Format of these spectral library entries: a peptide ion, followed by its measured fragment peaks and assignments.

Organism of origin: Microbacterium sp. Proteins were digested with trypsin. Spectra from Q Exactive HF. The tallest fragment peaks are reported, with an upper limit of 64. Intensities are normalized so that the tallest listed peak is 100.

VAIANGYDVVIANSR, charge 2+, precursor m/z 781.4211
110.07 16
112.09 8 <R-NH3 immonium>
115.09 8
120.08 54
129.07 13
129.10 8
136.08 39 <Y immonium>
143.12 67 <a(2)>
157.13 13 <int. AI-CO>
158.09 8 <y(1)-NH3>
159.09 11
171.11 100 <b(2)>
173.13 16
175.12 64 <y(1)>
185.13 30 <int. AI>
201.12 11
212.10 9
239.18 16
240.10 11
241.08 9
242.15 10
284.20 62 <b(3)>
284.37 8
297.12 14
304.16 34
339.17 12
356.20 8 <int. IANG>
376.19 9 <y(3)>
447.23 44 <y(4)>
516.29 10
560.31 55 <y(5)>
587.32 13
613.27 12
659.38 33 <y(6)>
750.40 26
758.45 31 <y(7)>
759.45 36
804.40 28 <b(8)>
873.48 44 <y(8)>
874.48 47 <y(8) isotope>
1036.54 12 <y(9)>
1037.55 28
1046.55 9
1093.56 29 <y(10)>
1094.57 56
1191.59 9
1207.62 33 <y(11)>
1208.62 60
1262.63 13
1278.65 16 <y(12)>
1279.64 85
Certainty: very high, 99%

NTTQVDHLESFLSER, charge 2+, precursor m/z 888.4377
129.10 28
136.08 39
175.12 53 <y(1)>
185.09 8
188.10 14 <a(2)>
198.09 8 <b(2)-H2O>
216.10 65 <b(2)>
230.11 11 <int. TQ>
249.16 16
299.13 10 <b(3)-H2O>
355.85 10
391.19 10 <y(3)>
427.20 12 <b(4)-H2O>
445.21 10 <b(4)>
504.28 10 <y(4)>
738.38 40 <y(6)>
792.36 9
796.37 12 <b(7)>
867.42 50 <y(7)>
879.44 10 <parent-H2O(2+)>
880.47 10
980.50 45 <y(8)>
1117.57 60 <y(9)>
1232.59 100 <y(10)>
1331.66 46 <y(11)>
1459.71 11 <y(12)>
1560.76 11 <y(13)>
Certainty: high, 90%